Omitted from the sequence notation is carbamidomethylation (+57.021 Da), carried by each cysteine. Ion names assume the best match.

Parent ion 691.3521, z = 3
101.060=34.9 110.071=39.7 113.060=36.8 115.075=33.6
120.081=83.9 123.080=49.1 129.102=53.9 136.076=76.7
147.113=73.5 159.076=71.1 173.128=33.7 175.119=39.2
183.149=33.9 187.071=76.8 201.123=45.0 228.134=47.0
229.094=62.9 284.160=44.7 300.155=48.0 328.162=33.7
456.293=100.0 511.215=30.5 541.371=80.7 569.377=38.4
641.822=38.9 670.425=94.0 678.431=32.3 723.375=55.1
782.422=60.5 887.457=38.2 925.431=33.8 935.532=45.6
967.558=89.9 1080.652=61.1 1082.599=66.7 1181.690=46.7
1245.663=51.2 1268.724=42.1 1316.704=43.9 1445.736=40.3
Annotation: 147.113: y1+ +K, 541.371: y5+, 678.431: y6+ +H, 935.532: y8+ +EQ, 1082.599: y9+ +F, 1245.663: y10+ +Y, 1316.704: y11+ +A, 1445.736: y12+ +E, 723.375: y12++, 187.071: b2+ +DA, 300.155: b3+ +I, 129.102: y1-H2O+, 511.215: b5-NH3+, 159.076: a2+, 228.134: internal IN, 229.094: internal NN, 328.162: internal NNV, 110.071: imm H, 120.081: imm F, 136.076: imm Y
Candidate sequences:
#1 DAINNVEAYFEQHPALLK (99%)
Theoretical neutral mass: 2071.0375 Da
Explained intensity: 53%
Bonds covered: 10 of 17
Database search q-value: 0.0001
Stretches of unproven order: D1-A2, N4-V6, E11-Q12, P14-L17

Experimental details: The protease here was trypsin. Which instrument and fragmentation? Orbitrap Exploris 480 and HCD.